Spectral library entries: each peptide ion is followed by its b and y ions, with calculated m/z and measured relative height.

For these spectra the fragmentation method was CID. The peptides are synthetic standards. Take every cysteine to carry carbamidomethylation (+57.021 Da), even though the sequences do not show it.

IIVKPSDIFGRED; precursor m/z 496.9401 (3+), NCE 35
227.175   15.9 (b2)
312.143   46.3 (y5++)
326.244   2.4 (b3)
368.685   7.3 (y6++)
377.229   6.1 (b7++)
419.188   3.7 (y3)
433.771   20.7 (b8++)
454.339   1.2 (b4)
469.714   3.7 (y8++)
476.210   53.7 (y4)
507.305   8.5 (b9++)
518.241   2.4 (y9++)
535.816   2.4 (b10++)
582.288   7.3 (y10++)
613.866   2.4 (b11++)
623.278   62.2 (y5)
631.822   100.0 (y11++)
678.388   3.7 (b12++)
688.364   18.3 (y12++)
736.362   2.4 (y6)
753.451   29.3 (b7)
866.535   36.6 (b8)
1035.474   3.7 (y9)

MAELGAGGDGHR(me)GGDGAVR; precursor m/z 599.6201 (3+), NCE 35
175.119   1.0 (y1)
201.627   1.0 (y4++)
203.085   5.0 (b2)
316.162   3.0 (y7++)
332.127   15.0 (b3)
402.246   5.0 (y4)
445.212   8.0 (b4)
469.749   5.0 (y9++)
498.260   15.0 (y10++)
498.714   5.0 (b11++)
502.233   4.0 (b5)
517.273   10.0 (y5)
555.774   17.0 (y11++)
573.270   17.0 (b6)
583.772   6.0 (b12++)
584.284   16.0 (y12++)
612.795   35.0 (y13++)
630.292   2.0 (b7)
631.316   3.0 (y7)
640.794   2.0 (b14++)
648.314   23.0 (y14++)
676.824   100.0 (y15++)
687.313   2.0 (b8)
698.307   6.0 (b15++)
726.818   1.0 (b16++)
733.366   38.0 (y16++)
762.336   1.0 (b17++)
797.888   27.0 (y17++)
801.433   1.0 (y8)
802.340   2.0 (b9)
811.871   3.0 (b18++)
833.406   15.0 (y18++)
995.513   4.0 (y10)
996.420   2.0 (b11)

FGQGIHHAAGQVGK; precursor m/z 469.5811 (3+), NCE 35
204.134   2.0 (y2)
205.097   10.0 (b2)
315.682   2.0 (y7++)
333.156   6.0 (b3)
384.212   14.0 (y8++)
389.193   5.0 (b7++)
390.177   2.0 (b4)
424.712   7.0 (b8++)
452.741   25.0 (y9++)
460.230   5.0 (b9++)
488.283   5.0 (y5)
503.261   2.0 (b5)
509.283   6.0 (y10++)
537.794   50.0 (y11++)
552.770   3.0 (b11++)
559.320   10.0 (y6)
601.823   27.0 (y12++)
630.357   100.0 (y7)
640.320   7.0 (b6)
767.416   4.0 (y8)

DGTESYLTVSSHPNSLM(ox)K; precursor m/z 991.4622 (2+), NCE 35
294.148   2.0 (y2)
403.146   2.0 (b4)
407.232   2.0 (y3)
494.264   5.0 (y4)
558.279   2.0 (y10++)
608.307   6.0 (y5)
653.241   6.0 (b6)
665.345   2.0 (y12++)
687.812   6.0 (b13++)
705.360   84.0 (y6)
746.877   7.0 (y13++)
766.325   12.0 (b7)
788.350   1.0 (b15++)
790.393   19.0 (y14++)
842.419   27.0 (y7)
844.892   2.0 (b16++)
854.914   7.0 (y15++)
867.373   11.0 (b8)
905.438   5.0 (y16++)
918.409   3.0 (b17++)
929.451   32.0 (y8)
933.949   69.0 (y17++)
966.441   8.0 (b9)
1016.483   100.0 (y9)
1053.474   5.0 (b10)
1115.551   45.0 (y10)
1216.599   73.0 (y11)
1277.564   37.0 (b12)
1329.683   35.0 (y12)
1374.617   1.0 (b13)
1488.660   8.0 (b14)
1492.746   5.0 (y13)
1575.692   3.0 (b15)
1579.778   3.0 (y14)
1688.776   11.0 (b16)
1835.812   3.0 (b17)

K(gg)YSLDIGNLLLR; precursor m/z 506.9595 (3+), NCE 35
175.119   4.0 (y1)
201.147   1.0 (y3++)
257.689   2.0 (y4++)
288.203   33.0 (y2)
314.711   8.0 (y5++)
343.221   6.0 (y6++)
361.179   4.0 (b5++)
399.763   14.0 (y7++)
401.287   72.0 (y3)
406.208   4.0 (b2)
417.721   24.0 (b6++)
446.232   15.0 (b7++)
457.277   3.0 (y8++)
493.241   2.0 (b3)
514.371   19.0 (y4)
557.335   3.0 (y10++)
559.796   100.0 (b9++)
606.325   5.0 (b4)
616.338   18.0 (b10++)
628.414   19.0 (y5)
672.880   7.0 (b11++)
685.436   25.0 (y6)
721.352   34.0 (b5)
798.520   2.0 (y7)
834.436   11.0 (b6)
891.457   5.0 (b7)
1005.500   4.0 (b8)

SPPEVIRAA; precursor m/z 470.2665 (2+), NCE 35
185.092   22.0 (b2)
282.145   3.0 (b3)
317.193   8.0 (y3)
378.224   96.0 (y7++)
390.224   10.0 (b7++)
411.187   6.0 (b4)
425.743   12.0 (b8++)
426.751   29.0 (y8++)
430.277   12.0 (y4)
510.256   9.0 (b5)
529.346   10.0 (y5)
623.340   5.0 (b6)
658.388   9.0 (y6)
755.441   100.0 (y7)
779.441   3.0 (b7)

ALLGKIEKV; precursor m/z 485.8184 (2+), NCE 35
185.128   31.0 (b2)
242.168   2.0 (b5++)
246.181   11.0 (y2)
298.213   7.0 (b3)
308.705   2.0 (y5++)
337.216   3.0 (y6++)
355.234   3.0 (b4)
375.224   4.0 (y3)
393.758   100.0 (y7++)
427.279   11.0 (b8++)
450.300   14.0 (y8++)
596.413   7.0 (b6)
616.403   5.0 (y5)
673.424   61.0 (y6)
725.456   21.0 (b7)
786.508   64.0 (y7)
853.551   8.0 (b8)

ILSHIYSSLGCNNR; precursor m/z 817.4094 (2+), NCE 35
403.205   4.0 (y3)
451.266   19.0 (b4)
536.295   11.0 (b10++)
563.235   7.0 (y4)
564.350   27.0 (b5)
620.257   30.0 (y5)
660.809   24.0 (y11++)
704.325   36.0 (y12++)
727.414   15.0 (b6)
733.341   10.0 (y6)
760.867   7.0 (y13++)
901.478   5.0 (b8)
907.405   39.0 (y8)
1014.562   8.0 (b9)
1070.468   100.0 (y9)
1071.583   40.0 (b10)
1183.552   34.0 (y10)
1231.614   2.0 (b11)
1320.611   2.0 (y11)
1407.643   4.0 (y12)
1459.700   3.0 (b13)

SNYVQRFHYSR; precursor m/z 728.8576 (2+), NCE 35
262.151   13.3 (y2)
355.174   3.1 (y5++)
365.146   58.2 (b3)
374.690   2.0 (b6++)
425.214   42.8 (y3)
433.225   10.2 (y6++)
448.225   5.1 (b7++)
464.214   16.3 (b4)
497.254   11.2 (y7++)
516.754   53.1 (b8++)
546.789   17.3 (y8++)
562.273   65.3 (y4)
592.273   5.1 (b5)
598.286   61.2 (b9++)
628.320   27.5 (y9++)
641.802   31.6 (b10++)
685.342   23.5 (y10++)
709.342   100.0 (y5)
748.374   49.0 (b6)
865.443   5.1 (y6)
895.442   36.7 (b7)
993.501   4.1 (y7)
1032.501   80.6 (b8)
1092.570   2.0 (y8)
1195.564   24.5 (b9)
1255.633   8.2 (y9)
1282.596   36.7 (b10)

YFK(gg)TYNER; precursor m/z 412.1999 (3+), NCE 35
175.119   6.0 (y1)
209.606   2.0 (y3++)
277.142   6.0 (b3++)
291.138   12.0 (y4++)
304.162   12.0 (y2)
311.139   22.0 (b2)
327.666   8.0 (b4++)
341.661   9.0 (y5++)
418.204   43.0 (y3)
462.730   100.0 (y6++)
466.219   3.0 (b6++)
530.740   1.0 (b7++)
536.265   17.0 (y7++)
553.277   9.0 (b3)
581.268   22.0 (y4)
654.325   6.0 (b4)
682.315   5.0 (y5)

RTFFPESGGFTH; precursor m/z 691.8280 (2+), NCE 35
257.124   17.0 (y2)
258.156   2.0 (b2)
404.193   5.0 (y3)
405.224   7.0 (b3)
461.214   5.0 (y4)
490.235   4.0 (b9++)
518.236   9.0 (y5)
552.293   62.0 (b4)
563.769   2.0 (b10++)
605.268   41.0 (y6)
614.293   10.0 (b11++)
649.346   5.0 (b5)
734.310   3.0 (y7)
778.388   43.0 (b6)
831.363   47.0 (y8)
865.420   13.0 (b7)
922.442   10.0 (b8)
978.432   6.0 (y9)
979.463   24.0 (b9)
1125.500   2.0 (y10)
1126.532   53.0 (b10)
1227.579   100.0 (b11)

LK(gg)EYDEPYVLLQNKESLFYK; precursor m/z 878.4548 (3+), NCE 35
310.176   10.0 (y2)
356.229   26.7 (b2)
382.185   3.3 (b5++)
457.245   15.0 (y3)
485.272   30.0 (b3)
495.232   3.3 (b7++)
514.774   1.7 (y8++)
570.329   16.7 (y4)
576.764   3.3 (b8++)
578.803   1.7 (y9++)
626.298   11.7 (b9++)
635.346   11.7 (y10++)
648.335   10.0 (b4)
657.361   18.3 (y5)
682.840   5.0 (b10++)
691.888   13.3 (y11++)
741.422   8.3 (y12++)
763.362   13.3 (b5)
786.403   16.7 (y6)
803.412   6.7 (b12++)
822.953   3.3 (y13++)
860.433   11.7 (b13++)
892.405   13.3 (b6)
914.498   8.3 (y7)
936.001   43.3 (y15++)
989.457   6.7 (b7)
993.515   100.0 (y16++)
1028.541   23.3 (y8)
1032.518   6.7 (b16++)
1089.060   13.3 (b17++)
1152.521   10.0 (b8)
1156.600   23.3 (y9)
1162.594   20.0 (b18++)
1244.126   11.7 (b19++)
1251.589   16.7 (b9)
1260.636   6.7 (y19++)
1269.684   21.7 (y10)
1364.673   10.0 (b10)
1382.768   18.3 (y11)
1477.757   5.0 (b11)
1481.836   5.0 (y12)
1605.816   1.7 (b12)
1741.952   1.7 (y14)